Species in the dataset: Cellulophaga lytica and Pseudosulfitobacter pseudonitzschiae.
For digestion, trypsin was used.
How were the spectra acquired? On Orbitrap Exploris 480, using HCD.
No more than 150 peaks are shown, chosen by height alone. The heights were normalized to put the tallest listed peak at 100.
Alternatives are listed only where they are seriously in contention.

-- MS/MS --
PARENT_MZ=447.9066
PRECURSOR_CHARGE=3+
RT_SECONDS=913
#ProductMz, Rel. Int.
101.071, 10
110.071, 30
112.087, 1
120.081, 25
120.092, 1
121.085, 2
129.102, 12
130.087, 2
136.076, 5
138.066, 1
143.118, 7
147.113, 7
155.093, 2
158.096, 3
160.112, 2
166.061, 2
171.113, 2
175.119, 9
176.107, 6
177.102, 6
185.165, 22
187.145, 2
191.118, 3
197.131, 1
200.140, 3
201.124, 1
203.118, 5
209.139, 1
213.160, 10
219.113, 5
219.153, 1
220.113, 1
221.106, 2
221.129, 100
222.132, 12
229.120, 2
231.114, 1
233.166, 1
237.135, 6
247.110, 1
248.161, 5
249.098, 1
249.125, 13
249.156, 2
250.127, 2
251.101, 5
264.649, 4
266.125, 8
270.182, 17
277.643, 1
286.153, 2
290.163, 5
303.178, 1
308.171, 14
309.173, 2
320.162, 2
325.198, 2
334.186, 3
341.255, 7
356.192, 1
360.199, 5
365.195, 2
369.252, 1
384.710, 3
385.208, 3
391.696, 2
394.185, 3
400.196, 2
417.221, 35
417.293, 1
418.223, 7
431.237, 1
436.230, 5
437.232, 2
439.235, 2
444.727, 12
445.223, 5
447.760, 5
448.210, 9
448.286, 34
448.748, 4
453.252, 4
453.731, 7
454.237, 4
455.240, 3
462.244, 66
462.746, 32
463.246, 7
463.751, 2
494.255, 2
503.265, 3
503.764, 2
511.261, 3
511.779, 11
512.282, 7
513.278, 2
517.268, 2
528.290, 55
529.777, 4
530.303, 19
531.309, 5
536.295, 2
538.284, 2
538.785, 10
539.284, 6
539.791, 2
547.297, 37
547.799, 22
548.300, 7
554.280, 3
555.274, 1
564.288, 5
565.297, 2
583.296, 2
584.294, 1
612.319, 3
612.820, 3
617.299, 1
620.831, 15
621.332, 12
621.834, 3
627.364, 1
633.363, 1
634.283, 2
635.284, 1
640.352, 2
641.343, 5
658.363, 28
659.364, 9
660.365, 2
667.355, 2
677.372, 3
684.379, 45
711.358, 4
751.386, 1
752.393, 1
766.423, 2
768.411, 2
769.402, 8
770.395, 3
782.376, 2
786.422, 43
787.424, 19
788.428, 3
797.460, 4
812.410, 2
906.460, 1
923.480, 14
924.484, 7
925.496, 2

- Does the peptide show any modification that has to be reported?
  No, there is none to report.

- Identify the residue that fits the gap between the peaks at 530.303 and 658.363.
  The peaks are 128.060 apart, matching glutamine (Q) with residue mass 128.059.

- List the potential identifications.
  TFAVHQQLGGQR
Match probability: 99%

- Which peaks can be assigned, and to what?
  175.12 y(1) +R, 303.18 y(2) +Q, 360.20 y(3) +G, 417.22 y(4) +G, 530.30 y(5) +L, 658.36 y(6) +Q, 786.42 y(7) +Q, 923.48 y(8) +H, 462.24 y(8)++, 511.78 y(9)++ +V, 547.30 y(10)++ +A, 620.83 y(11)++ +F, 249.13 b(2) +TF, 320.16 b(3) +A, 812.41 b(7), 286.15 y(2)-NH3, 400.20 y(4)-NH3, 513.28 y(5)-NH3, 641.34 y(6)-NH3, 769.40 y(7)-NH3, 906.46 y(8)-NH3, 453.73 y(8)-NH3++, 503.27 y(9)-NH3++, 538.79 y(10)-NH3++, 612.32 y(11)-NH3++, 231.11 b(2)-H2O, 511.26 b(10)-H2O++, 221.13 a(2), 143.12 AV-CO internal, 171.11 AV internal, 191.12 FA-CO internal, 209.14 VH-CO internal, 219.11 FA internal, 237.14 VH internal, 266.13 HQ internal, 308.17 AVH internal, 356.19 QLGG internal, 365.20 VHQ internal, 394.19 HQQ internal, 436.23 AVHQ internal, 455.24 FAVH internal, 101.07 immonium Q, 110.07 immonium H, 112.09 immonium R-NH3, 120.08 immonium F, 121.09 immonium F 13C, 222.13 a(2) 13C, 250.13 b(2) 13C, 309.17 AVH internal 13C, 418.22 y(4) 13C, 437.23 AVHQ internal 13C, 454.24 y(8)-NH3++ 13C, 462.75 y(8)++ 13C, 463.25 y(8)++ 13C2, 463.75 y(8)++ 13C3, 503.76 y(9)-NH3++ 13C, 512.28 y(9)++ 13C, 531.31 y(5) 13C, 539.28 y(10)-NH3++ 13C, 539.79 y(10)-NH3++ 13C2, 547.80 y(10)++ 13C, 548.30 y(10)++ 13C2, 612.82 y(11)-NH3++ 13C, 621.33 y(11)++ 13C, 621.83 y(11)++ 13C2, 659.36 y(6) 13C, 660.37 y(6) 13C2, 787.42 y(7) 13C, 788.43 y(7) 13C2, 924.48 y(8) 13C
Probably co-isolated: VIGVPAGQR, 2+, precursor 448.77. Ions: 213.16 b(2), 270.18 b(3), 369.25 b(4), 431.24 y(4), 528.29 y(5), 684.38 y(7), 797.46 y(8)